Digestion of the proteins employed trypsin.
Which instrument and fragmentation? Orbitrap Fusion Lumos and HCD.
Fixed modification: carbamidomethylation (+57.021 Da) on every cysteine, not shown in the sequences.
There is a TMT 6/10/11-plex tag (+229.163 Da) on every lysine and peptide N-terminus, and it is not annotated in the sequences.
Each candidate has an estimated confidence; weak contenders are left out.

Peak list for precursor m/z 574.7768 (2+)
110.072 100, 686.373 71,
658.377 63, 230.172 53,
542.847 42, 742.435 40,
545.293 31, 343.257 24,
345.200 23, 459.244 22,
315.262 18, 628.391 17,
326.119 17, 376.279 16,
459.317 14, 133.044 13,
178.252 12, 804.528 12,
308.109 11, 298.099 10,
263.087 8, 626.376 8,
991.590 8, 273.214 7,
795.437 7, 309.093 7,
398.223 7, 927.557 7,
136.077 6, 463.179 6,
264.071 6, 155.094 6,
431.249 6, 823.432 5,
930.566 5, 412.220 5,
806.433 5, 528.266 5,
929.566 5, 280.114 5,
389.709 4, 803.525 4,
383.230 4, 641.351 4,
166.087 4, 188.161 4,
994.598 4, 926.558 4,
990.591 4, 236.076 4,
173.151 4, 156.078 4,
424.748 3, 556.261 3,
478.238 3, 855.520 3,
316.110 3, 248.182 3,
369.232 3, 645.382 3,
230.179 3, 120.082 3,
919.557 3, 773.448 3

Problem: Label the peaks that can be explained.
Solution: {"110.07": "imm(H)", "120.08": "imm(F)", "133.04": "imm(C(cam))", "166.09": "y1", "230.17": "cleaved tag", "308.11": "y2-H2O", "326.12": "y2", "345.20": "b1", "412.22": "b5(2+)", "431.25": "a2", "459.24": "b2", "463.18": "y3", "545.29": "a3", "556.26": "b3-NH3", "658.38": "a4", "686.37": "b4", "795.44": "a5", "823.43": "b5"}

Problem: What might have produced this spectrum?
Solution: DNNLHCF [95%]

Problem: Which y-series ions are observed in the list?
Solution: y1, y2 and y3.

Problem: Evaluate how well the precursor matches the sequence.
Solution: m/z (calc) = 574.7714; error = +9.3 ppm.

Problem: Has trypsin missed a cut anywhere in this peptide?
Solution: None present.

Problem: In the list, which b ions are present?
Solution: b1, b2, b4 and b5.